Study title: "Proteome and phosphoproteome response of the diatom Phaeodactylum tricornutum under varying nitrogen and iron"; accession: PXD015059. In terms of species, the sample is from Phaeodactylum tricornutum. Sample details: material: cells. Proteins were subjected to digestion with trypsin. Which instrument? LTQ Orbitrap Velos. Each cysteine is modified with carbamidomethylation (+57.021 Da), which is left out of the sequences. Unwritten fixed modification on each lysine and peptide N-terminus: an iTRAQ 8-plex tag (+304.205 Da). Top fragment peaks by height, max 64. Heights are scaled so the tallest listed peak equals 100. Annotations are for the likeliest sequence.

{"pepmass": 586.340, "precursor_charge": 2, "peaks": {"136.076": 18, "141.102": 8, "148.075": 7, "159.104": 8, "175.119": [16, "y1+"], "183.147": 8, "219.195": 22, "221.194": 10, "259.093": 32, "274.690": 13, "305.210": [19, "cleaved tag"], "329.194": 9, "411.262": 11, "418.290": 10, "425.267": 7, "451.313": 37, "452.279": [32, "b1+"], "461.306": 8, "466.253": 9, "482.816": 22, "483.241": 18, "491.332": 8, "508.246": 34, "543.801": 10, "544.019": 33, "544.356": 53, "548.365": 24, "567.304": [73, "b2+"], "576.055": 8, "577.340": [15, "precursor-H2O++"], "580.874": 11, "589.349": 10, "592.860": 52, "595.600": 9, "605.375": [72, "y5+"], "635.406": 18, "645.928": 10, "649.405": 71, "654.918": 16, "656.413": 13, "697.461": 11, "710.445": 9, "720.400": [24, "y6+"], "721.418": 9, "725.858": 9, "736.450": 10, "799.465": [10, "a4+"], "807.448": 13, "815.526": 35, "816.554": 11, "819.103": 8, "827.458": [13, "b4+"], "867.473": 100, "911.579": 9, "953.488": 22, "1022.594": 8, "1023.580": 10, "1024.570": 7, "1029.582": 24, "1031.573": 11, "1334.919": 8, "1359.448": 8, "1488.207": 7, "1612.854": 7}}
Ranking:
1. FDFILGR (90%)
PTMs: only the fixed ones
Molecular formula: C49[13C]7H86N13[15N]O13
Calculated mass: 1170.6704 Da
Explained intensity: 22%
Protein: Ribosome biogenesis protein WDR12 homolog (PTTT1_LOCUS27448, A0A8J9TP26)
Taxon: Phaeodactylum tricornutum
Observed mass: 1170.665 Da
Residues whose order the peaks leave open: F3-I4, L5-G6